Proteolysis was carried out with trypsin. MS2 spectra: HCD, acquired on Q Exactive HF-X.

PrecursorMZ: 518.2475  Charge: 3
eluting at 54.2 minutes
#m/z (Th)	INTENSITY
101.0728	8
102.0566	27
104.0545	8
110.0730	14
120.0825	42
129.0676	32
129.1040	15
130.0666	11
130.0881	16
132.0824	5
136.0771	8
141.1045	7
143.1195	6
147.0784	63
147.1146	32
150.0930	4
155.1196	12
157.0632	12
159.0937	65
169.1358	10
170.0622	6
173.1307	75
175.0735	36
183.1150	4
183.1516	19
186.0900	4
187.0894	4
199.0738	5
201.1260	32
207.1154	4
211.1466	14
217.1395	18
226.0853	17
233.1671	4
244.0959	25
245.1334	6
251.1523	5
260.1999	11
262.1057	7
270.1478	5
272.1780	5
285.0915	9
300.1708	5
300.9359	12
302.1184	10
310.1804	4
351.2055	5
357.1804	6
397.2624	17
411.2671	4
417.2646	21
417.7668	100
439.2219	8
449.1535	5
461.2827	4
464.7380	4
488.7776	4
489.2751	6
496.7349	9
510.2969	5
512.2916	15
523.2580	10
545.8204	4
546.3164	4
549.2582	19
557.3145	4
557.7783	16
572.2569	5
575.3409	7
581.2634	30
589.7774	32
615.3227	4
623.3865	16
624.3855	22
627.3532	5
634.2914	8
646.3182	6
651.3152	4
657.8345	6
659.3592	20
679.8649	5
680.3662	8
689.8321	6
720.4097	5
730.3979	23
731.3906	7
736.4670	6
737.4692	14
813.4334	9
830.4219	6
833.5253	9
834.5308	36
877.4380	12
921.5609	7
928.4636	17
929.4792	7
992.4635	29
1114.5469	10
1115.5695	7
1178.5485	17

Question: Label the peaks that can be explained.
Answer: y1 +K at 147.1146; y2 +L at 260.1999; y3 +H at 397.2624; y4 +D at 512.2916; y5 +F at 659.3592; y6 +A at 730.3979; y7 +M(ox) at 877.4380; y7 2+ at 439.2219; y8 +D at 992.4635; y8 2+ at 496.7349; y9 +W at 1178.5485; y9 2+ at 589.7774; y10 2+ +I at 646.3182; y11 2+ +S at 689.8321; b2 +SS at 175.0735; b3 +S at 262.1057; y1-H2O at 129.1040; y1-NH3 at 130.0881; y7-CH4SO at 813.4334; y8-CH4SO at 928.4636; y8-CH4SO 2+ at 464.7380; y9-CH4SO at 1114.5469; y9-CH4SO 2+ at 557.7783; y9-NH3 2+ at 581.2634; y11-CH4SO 2+ at 657.8345; b2-H2O at 157.0632; b3-H2O at 244.0959; b4-H2O at 357.1804; a2 at 147.0784; internal WDM(ox) at 449.1535; Imm-M at 104.0545; Imm-H at 110.0730; Imm-F at 120.0825; Imm-W at 159.0937

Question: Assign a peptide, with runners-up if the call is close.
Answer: SSSIWDM(ox)AFDHLK
Estimated confidence: 0.99
Not ruled out: -
Apparently also in the isolation window: LSPLLSIYK/2 at m/z 517.33, with b2 at 201.1260; y2 at 310.1804; b4 at 411.2671; y4 at 510.2969; y5 at 623.3865; y6 at 736.4670; y7 at 833.5253